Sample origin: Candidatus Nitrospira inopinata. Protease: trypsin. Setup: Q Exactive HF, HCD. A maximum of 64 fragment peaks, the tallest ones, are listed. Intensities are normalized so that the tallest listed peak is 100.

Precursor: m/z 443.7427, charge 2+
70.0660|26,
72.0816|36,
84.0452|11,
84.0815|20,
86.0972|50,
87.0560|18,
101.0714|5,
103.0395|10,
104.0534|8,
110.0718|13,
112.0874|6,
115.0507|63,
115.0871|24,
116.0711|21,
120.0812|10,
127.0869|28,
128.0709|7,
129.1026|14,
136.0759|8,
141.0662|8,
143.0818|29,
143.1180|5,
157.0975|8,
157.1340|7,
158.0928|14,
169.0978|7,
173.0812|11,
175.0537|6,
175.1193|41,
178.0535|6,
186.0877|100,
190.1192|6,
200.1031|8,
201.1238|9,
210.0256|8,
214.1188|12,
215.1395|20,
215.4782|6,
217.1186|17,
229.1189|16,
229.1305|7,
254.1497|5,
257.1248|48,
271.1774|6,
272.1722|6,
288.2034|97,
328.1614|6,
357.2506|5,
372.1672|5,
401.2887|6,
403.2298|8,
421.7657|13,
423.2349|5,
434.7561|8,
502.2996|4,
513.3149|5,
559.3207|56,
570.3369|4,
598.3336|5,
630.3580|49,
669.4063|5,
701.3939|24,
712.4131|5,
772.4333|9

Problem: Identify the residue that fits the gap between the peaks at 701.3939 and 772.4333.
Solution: The gap equals 71.0394 and corresponds to alanine (A), which has a residue mass of 71.0371.

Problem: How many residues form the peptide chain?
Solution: The peptide has 9 residues.

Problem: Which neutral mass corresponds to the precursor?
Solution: 885.471 Da, the result of (m/z minus 1.00728) times 2.

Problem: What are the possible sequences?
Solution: [Carbamyl]-AAAAGVDLR
Match probability: 0.90

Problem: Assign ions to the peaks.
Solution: V immonium at 72.0816; L/I immonium at 86.0972; a1 at 87.0560; R-NH3 immonium at 112.0874; b1 at 115.0507; int. AA-CO at 115.0871; int. GV-CO at 129.1026; int. AA at 143.0818; int. GV at 157.0975; a2 at 158.0928; y1 at 175.1193; b2 at 186.0877; int. AAG at 200.1031; int. DL-CO at 201.1238; int. AAA at 214.1188; int. DL at 229.1189; a3 at 229.1305; b3 at 257.1248; y2-NH3 at 271.1774; y2 at 288.2034; b4 at 328.1614; y3 at 403.2298; y4 at 502.2996; y5 at 559.3207; y6 at 630.3580; y7 at 701.3939; y8 at 772.4333

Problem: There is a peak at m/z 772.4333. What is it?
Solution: m/z 772.4333, ion y8, the last 8 residues (AAAGVDLR), charge 1+.

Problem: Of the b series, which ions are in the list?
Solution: b1, b2, b3 and b4.

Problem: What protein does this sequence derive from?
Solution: Virulence plasmid A protein (NITINOP_2119, A0A0S4KRL0), residues 2415 to 2423.

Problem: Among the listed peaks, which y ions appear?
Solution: y1, y2, y3, y4, y5, y6, y7 and y8.